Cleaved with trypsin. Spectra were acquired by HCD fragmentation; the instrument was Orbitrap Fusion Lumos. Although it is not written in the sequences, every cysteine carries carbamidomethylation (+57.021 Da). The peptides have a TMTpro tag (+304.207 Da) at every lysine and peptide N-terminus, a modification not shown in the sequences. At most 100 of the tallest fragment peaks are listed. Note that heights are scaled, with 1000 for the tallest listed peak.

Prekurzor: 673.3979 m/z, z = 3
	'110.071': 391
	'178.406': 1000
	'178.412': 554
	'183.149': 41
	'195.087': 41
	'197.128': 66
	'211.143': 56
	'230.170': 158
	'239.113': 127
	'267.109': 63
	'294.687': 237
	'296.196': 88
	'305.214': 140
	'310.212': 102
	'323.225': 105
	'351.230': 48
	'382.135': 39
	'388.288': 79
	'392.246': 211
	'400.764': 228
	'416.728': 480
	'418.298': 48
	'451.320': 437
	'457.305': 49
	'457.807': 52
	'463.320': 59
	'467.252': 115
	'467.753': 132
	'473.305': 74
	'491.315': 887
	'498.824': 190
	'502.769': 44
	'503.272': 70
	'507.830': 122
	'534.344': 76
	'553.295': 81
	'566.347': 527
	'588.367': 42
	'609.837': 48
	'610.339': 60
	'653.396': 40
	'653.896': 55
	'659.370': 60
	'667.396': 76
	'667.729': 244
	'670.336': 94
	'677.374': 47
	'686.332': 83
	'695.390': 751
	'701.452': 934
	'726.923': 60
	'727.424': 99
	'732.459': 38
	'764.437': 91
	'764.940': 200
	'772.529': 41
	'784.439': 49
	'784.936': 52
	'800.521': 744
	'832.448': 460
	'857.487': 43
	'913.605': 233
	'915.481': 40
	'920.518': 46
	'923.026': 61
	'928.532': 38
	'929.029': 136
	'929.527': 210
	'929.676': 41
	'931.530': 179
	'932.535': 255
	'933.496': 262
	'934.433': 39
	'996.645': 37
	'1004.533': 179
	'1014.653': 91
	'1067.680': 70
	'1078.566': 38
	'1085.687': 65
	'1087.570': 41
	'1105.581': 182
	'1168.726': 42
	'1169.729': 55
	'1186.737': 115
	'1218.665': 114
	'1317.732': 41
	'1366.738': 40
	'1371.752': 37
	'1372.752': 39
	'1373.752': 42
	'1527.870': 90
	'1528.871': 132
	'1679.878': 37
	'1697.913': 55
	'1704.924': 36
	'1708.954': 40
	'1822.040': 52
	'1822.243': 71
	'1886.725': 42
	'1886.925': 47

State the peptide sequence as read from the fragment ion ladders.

The neutral mass is 2017.172 Da for the 3+ precursor at m/z 673.3979.

Reading from the C-terminal end, the y series starts at water plus a proton (19.018):
y1 451.320: +432.302 = K(+304.21)
y2 566.347: +115.027 = D
y3 695.390: +129.043 = E
y4 832.448: +137.058 = H
y5 933.496: +101.048 = T
y6 1004.533: +71.037 = A
y7 1105.581: +101.048 = T
y8 1218.665: +113.084 = L/I
y9 1317.732: +99.067 = V
y11 1527.870: +210.138 = a gap (could be L/I + P, in either order)
Gap between the last y ion and the whole peptide (MH+): 490.31 = a gap (could be S + V, after taking off the terminal +304.21, in either order)

Reading the b ions from the N-terminus, with a proton (1.007) as the start:
b1 392.246: +391.239 = S with the terminal +304.21
b2 491.315: +99.069 = V
b3 588.367: +97.052 = P
b4 701.452: +113.085 = L/I
b5 800.521: +99.069 = V
b6 913.605: +113.084 = L/I
b7 1014.653: +101.048 = T
b8 1085.687: +71.034 = A
b9 1186.737: +101.050 = T

The matching peptide is SVPIVLTATHEDK; 2017.170 Da is its calculated mass. The steps do not tell L from I, so the letters chosen there are not shown by the ladders.

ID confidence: 99%
Peak labels:
451.320 → y1
566.347 → y2
695.390 → y3
832.448 → y4
416.728 → y4(2+)
933.496 → y5
467.252 → y5(2+)
1004.533 → y6
502.769 → y6(2+)
1105.581 → y7
553.295 → y7(2+)
1218.665 → y8
609.837 → y8(2+)
1317.732 → y9
659.370 → y9(2+)
1527.870 → y11
764.437 → y11(2+)
392.246 → b1
491.315 → b2
588.367 → b3
701.452 → b4
800.521 → b5
913.605 → b6
1014.653 → b7
1085.687 → b8
1186.737 → b9
726.923 → b11(2+)
784.439 → b12(2+)
677.374 → y3-18
915.481 → y5-18
1087.570 → y7-18
473.305 → b2-18
996.645 → b7-18
1067.680 → b8-18
1168.726 → b9-18
653.396 → b10-18(2+)
463.320 → a2
772.529 → a5
667.396 → prec-18(3+)
667.729 → prec-17(3+)
183.149 → internal PI-28
197.128 → internal VP
211.143 → internal PI
239.113 → internal TH
267.109 → internal HE
310.212 → internal VPI
382.135 → internal HED
110.071 → immonium H
305.214 → tag ion
467.753 → y5(2+)+i
610.339 → y8(2+)+i
653.896 → b10-18(2+)+i
727.424 → b11(2+)+i
784.936 → b12(2+)+i
1169.729 → b9-18+i
1528.871 → y11+i